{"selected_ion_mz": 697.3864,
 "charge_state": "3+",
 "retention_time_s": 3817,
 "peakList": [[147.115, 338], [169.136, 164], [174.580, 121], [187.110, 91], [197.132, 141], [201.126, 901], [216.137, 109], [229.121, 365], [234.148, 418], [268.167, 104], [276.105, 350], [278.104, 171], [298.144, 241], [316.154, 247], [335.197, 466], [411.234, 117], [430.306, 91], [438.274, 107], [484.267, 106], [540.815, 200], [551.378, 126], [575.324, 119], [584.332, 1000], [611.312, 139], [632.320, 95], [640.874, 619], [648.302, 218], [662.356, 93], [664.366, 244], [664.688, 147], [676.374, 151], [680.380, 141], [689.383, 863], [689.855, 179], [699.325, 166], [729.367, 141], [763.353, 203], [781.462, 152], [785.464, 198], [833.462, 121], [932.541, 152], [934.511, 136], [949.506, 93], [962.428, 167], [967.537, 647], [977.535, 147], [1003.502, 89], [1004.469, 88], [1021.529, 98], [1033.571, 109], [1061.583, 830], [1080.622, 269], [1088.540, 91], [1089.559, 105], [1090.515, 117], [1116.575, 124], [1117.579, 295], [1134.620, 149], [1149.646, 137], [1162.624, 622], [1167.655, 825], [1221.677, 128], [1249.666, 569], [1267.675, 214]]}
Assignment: VPLELHIQGFNISHTQTR (0.35) / ITGQLESLESRWTELLSK (0.05) / anything else (0.60)
Neutral mass: 2089.137 Da
Ion assignments for the leading candidate: y6 729.367; b2 197.132; b10 1134.620; b17-18^2+ 949.506; a2 169.136

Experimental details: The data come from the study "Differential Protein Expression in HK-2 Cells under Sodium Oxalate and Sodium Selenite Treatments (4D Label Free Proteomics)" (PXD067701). The specimen is from Homo sapiens. Sample conditions: strain: HK-2; material: cells; treatment: sodium oxalate. Proteolysis: trypsin. Fragment spectra were generated by HCD and measured on Q Exactive.